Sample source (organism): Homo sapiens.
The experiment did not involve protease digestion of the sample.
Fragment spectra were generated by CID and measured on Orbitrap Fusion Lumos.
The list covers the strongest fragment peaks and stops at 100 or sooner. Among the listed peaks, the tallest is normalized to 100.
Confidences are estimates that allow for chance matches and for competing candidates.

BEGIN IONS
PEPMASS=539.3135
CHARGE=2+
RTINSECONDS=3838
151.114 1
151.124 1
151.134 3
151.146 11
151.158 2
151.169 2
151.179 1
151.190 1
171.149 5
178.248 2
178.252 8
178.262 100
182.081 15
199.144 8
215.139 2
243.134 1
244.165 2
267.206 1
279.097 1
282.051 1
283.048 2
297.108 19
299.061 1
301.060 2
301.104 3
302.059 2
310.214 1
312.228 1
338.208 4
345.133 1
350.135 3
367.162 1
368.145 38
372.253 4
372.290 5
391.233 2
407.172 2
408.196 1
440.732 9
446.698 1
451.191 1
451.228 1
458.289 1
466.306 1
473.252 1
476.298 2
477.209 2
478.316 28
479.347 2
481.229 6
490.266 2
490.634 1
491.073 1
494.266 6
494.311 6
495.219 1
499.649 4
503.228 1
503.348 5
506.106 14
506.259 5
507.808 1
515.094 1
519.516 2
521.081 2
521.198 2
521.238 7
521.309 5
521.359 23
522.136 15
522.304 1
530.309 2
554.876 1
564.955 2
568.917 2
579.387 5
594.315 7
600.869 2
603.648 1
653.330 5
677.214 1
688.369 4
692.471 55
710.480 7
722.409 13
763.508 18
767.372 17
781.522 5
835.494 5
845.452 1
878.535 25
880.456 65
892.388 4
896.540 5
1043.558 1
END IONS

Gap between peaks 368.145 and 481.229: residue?
The match is leucine or isoleucine (L/I): gap 113.084, residue mass 113.084.

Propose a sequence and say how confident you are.
* EIIKLIADY | 0.99

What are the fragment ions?
182.081,y1
215.139,a2
243.134,b2
279.097,y2-18
297.108,y2
338.208,b3-18
350.135,y3-18
368.145,y3
466.306,b4-18
481.229,y4
530.309,prec-18(2+)
579.387,b5-18
594.315,y5
692.471,b6-18
710.480,b6
722.409,y6
763.508,b7-18
781.522,b7
835.494,y7
878.535,b8-18
896.540,b8